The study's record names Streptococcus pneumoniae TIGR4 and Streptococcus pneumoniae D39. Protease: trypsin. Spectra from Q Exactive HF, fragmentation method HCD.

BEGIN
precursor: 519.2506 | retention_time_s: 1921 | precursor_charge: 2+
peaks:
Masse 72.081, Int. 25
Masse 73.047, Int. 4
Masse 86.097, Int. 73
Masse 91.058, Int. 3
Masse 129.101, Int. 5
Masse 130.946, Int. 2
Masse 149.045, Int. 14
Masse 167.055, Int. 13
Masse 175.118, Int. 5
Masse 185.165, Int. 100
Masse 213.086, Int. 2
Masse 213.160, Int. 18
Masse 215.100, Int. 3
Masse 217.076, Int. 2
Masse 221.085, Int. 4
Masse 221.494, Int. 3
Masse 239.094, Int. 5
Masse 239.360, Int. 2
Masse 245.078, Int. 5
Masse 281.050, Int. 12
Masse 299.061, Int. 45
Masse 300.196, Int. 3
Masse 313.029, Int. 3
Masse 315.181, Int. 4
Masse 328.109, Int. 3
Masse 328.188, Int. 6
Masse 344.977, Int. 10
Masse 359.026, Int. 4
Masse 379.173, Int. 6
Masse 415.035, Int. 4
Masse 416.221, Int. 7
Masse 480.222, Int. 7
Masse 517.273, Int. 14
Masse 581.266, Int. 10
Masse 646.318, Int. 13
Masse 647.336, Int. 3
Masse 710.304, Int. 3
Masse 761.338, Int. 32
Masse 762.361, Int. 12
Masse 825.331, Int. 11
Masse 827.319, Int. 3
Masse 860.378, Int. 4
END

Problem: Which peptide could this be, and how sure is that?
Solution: LVDETTGM[+15.9949]R
Assignment confidence: near certain

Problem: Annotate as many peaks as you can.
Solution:
immonium V 72.081
immonium L/I 86.097
y1 175.118
a2 185.165
b2 213.160
internal-VD 215.100
a3 300.196
b3 328.188
y3 379.173
y4-CH4SO 416.221
y4 480.222
y5-CH4SO 517.273
y5 581.266
y6 710.304
y7-CH4SO 761.338
y7 825.331

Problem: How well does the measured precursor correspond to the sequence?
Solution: We calculate m/z 519.2502, so the error is +0.7 ppm.